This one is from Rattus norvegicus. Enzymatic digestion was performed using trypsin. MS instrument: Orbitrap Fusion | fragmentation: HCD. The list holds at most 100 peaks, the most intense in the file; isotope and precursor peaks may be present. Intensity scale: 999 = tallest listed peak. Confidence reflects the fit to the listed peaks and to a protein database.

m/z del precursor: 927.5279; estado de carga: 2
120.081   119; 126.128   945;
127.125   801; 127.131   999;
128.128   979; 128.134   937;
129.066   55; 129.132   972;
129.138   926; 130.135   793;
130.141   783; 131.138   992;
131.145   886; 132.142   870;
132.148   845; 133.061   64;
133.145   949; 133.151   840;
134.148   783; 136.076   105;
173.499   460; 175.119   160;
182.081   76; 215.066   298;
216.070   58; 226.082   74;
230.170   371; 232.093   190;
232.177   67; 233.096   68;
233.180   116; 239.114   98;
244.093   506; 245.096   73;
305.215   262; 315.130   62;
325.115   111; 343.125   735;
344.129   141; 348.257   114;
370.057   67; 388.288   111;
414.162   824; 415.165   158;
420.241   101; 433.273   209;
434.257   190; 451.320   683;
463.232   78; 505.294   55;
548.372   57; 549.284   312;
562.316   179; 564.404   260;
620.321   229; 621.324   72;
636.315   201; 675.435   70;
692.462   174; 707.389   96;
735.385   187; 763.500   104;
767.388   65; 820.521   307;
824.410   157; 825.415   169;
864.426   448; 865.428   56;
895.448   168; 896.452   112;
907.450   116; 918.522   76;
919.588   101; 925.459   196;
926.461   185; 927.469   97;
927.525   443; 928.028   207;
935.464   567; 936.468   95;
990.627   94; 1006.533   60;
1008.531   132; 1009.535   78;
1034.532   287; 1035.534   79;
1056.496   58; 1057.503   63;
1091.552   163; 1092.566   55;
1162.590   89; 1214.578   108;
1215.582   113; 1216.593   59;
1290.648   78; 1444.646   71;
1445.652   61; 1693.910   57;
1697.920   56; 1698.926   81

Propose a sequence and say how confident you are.
[+304.2071]-EDSVEAVGAQLK[+304.2071]
Confidence: very strong
Other possibilities: none in contention

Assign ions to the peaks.
127.131	reporter ion
131.138	reporter ion
128.128	reporter ion
129.132	reporter ion
133.145	reporter ion
126.128	reporter ion
128.134	reporter ion
129.138	reporter ion
131.145	reporter ion
132.142	reporter ion
132.148	reporter ion
133.151	reporter ion
127.125	reporter ion
130.135	reporter ion
130.141	reporter ion
134.148	reporter ion
451.320	y1
935.464	b6
864.426	b5
927.525	precursor++
549.284	b2
820.521	y5
1034.532	b7
305.215	tag ion
564.404	y2
928.028	precursor++ iso1
636.315	b3
434.257	b1
735.385	b4
692.462	y3
1091.552	b8
763.500	y4
919.588	y6
707.389	a4
936.468	b6 iso1
990.627	y7
1162.590	b9
1035.534	b7 iso1
1290.648	b10
918.522	precursor-H2O++
675.435	y3-NH3
1006.533	a7
865.428	b5 iso1

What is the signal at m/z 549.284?
m/z 549.284 is due to b2, that is, the first 2 residues (ED), charge 1+.

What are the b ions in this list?
b1, b2, b3, b4, b5, b6, b7, b8, b9 and b10.

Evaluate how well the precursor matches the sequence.
Using the theoretical m/z of 927.5268, one obtains an error of +1.1 ppm.